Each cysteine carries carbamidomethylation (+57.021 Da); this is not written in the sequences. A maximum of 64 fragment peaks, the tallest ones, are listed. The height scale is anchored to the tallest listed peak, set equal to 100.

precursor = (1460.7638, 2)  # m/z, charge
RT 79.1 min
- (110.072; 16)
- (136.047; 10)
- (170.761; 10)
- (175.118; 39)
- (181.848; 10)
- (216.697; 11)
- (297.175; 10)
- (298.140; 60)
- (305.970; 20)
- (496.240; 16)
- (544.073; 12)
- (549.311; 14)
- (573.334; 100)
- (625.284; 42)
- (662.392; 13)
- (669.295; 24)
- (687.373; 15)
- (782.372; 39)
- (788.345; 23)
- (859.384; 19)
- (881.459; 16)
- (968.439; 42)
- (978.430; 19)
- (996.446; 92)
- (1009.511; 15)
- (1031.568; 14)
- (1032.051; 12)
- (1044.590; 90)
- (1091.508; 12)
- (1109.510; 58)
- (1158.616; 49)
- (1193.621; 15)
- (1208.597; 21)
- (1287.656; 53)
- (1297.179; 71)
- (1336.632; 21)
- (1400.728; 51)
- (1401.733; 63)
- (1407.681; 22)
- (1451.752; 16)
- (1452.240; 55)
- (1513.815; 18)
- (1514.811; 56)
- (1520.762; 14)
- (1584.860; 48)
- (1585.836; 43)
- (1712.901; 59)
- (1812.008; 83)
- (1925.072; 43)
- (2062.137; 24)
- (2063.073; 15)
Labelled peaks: imm(H) = 110.072; y1 = 175.118; int(PAE) = 298.140; b5 = 496.240; y5 = 573.334; b6 = 625.284; int(PAEYAH) = 669.295; y6 = 687.373; b7 = 788.345; b8 = 859.384; a9 = 968.439; b9-H2O = 978.430; b9 = 996.446; y18++ = 1031.568; y9 = 1044.590; b10-H2O = 1091.508; b10 = 1109.510; y10 = 1158.616; b11 = 1208.597; y11 = 1287.656; y23++ = 1297.179; b12 = 1336.632; y12 = 1400.728; y12 M+1 = 1401.733; b13 = 1407.681; precursor-H2O++ = 1451.752; precursor-NH3++ = 1452.240; y13 = 1513.815; b14 = 1520.762; y14 = 1584.860; y15 = 1712.901; y16 = 1812.008; y17 = 1925.072; y18 = 2062.137
Suggested sequence: (ac)-LGDPAEYAHLVQAIIENPFLNGEVIR
Reliability: fairly confident, 85%
Modifications: acetylation on the N-terminus; Formula: C133H206N34O40; Matched intensity: 81%; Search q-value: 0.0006; Neutral mass: 2919.513 Da; Order not shown by the fragments: L1-D3, P4-A5, P18-L20, G22-I25

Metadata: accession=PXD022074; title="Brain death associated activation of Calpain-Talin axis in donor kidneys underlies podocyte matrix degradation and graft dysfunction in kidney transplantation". Organism: Homo sapiens. The sample: run type: fraction series; material: kidney cortex biopsy, pooled; fraction: gel slice 19. Cleaved with trypsin. For these measurements the instrument was Q Exactive HF.